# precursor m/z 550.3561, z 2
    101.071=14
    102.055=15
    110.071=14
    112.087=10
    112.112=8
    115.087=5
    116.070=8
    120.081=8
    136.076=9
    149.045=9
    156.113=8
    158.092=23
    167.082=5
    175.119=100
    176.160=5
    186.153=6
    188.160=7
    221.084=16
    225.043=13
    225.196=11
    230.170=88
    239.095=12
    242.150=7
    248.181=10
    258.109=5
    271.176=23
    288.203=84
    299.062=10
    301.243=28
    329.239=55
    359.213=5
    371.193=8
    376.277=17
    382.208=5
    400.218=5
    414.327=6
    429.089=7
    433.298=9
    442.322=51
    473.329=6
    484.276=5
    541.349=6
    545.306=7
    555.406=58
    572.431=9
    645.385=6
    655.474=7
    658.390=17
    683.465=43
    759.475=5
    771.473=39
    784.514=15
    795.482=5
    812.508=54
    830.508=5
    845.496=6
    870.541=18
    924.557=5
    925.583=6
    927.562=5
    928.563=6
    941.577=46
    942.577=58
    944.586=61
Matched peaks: y1 (175.119); whole tag (230.170); y2 (288.203); b3 (555.406); b1 (329.239); b5 (812.508); b2 (442.322); b4 (683.465); y6 (771.473); a1 (301.243); y1-NH3 (158.092); y2-NH3 (271.176); y5 (658.390); a5 (784.514); immonium E (102.055); immonium Q (101.071); immonium R-NH3 (112.087); LQE internal (371.193); y4 (545.306); a4 (655.474); LQ internal (242.150); a2 (414.327); b6 (925.583); precursor-H2O++ (541.349); y3-NH3 (400.218); QE internal (258.109); ILQE internal (484.276); b5-NH3 (795.482)
Ranking:
* [+229.1629]-VILQELR	firm, 99%
Modifications: a TMT 6/10/11-plex tag on the N-terminus; Formula: C47[13C]4H91N12[15N]O13; Calculated monoisotopic mass: 1098.6964 Da; Precursor error: +1.1 ppm; Explained intensity: 64%; Bond coverage: 6 of 6; Residues whose order the peaks leave open: none

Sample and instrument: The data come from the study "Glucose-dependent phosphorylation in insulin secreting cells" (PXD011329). The sample was obtained from Rattus norvegicus. The sample: strain: INS-1E; material: cell lysate; medium: Krebs-Ringer bicarbonate HEPES buffer; multiplexed conditions: high glucose 16.7 mM and low glucose 2.5 mM at 5, 30 and 60 min. The digest was prepared with trypsin. Instrument: LTQ Orbitrap Elite.